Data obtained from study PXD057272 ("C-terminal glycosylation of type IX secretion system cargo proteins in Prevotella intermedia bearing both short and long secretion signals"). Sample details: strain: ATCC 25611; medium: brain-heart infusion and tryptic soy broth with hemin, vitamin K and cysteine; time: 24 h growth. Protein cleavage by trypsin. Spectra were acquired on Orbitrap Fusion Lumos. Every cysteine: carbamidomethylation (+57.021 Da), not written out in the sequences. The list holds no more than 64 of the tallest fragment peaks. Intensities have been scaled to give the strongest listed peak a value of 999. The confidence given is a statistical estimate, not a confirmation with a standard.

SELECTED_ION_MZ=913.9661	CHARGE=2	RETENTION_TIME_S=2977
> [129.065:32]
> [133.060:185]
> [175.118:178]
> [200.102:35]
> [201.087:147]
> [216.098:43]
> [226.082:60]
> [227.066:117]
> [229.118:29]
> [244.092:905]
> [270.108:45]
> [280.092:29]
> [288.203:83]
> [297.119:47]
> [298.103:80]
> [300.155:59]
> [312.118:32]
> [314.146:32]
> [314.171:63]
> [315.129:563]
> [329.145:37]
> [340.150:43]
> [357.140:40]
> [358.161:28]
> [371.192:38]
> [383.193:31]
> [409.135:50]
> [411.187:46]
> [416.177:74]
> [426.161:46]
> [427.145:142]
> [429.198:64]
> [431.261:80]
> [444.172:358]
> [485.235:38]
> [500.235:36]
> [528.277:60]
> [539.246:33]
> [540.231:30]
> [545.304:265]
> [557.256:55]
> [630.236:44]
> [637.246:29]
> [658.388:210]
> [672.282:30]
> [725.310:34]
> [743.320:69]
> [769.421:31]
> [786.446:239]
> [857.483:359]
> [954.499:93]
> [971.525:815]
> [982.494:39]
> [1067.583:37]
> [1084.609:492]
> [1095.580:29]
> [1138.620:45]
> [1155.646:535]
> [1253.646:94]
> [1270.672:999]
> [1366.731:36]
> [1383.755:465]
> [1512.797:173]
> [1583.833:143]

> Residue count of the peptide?
It contains 16 residues.

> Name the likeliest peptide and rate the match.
{"DQAEIDALNAQINE(me)LR": "90%"}

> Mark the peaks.
1270.672 (y11); 244.092 (b2); 971.525 (y8); 315.129 (b3); 1155.646 (y10); 1084.609 (y9); 1383.755 (y12); 857.483 (y7); 444.172 (b4); 545.304 (y4); 786.446 (y6); 658.388 (y5); 175.118 (y1); 1512.797 (y13); 201.087 (internal-AE); 1583.833 (y14); 427.145 (b4-17); 227.066 (b2-17); 1253.646 (y11-17); 954.499 (y8-17); 288.203 (y2); 298.103 (b3-17); 431.261 (y3); 416.177 (a4); 743.320 (b7); 429.198 (internal-AEID); 314.171 (internal-AEI); 528.277 (y4-17); 226.082 (b2-18); 300.155 (internal-IDA); 557.256 (b5); 297.119 (b3-18); 426.161 (b4-18); 1138.620 (y10-17); 340.150 (internal-EID-18); 216.098 (a2); 371.192 (internal-INE(me)); 329.145 (internal-QAE); 1067.583 (y9-17); 1366.731 (y12-17); 200.102 (internal-QA); 725.310 (b7-18); 539.246 (b5-18); 314.146 (internal-NAQ); 769.421 (y6-17); 540.231 (b5-17); 672.282 (b6); 229.118 (internal-ID); 358.161 (internal-EID)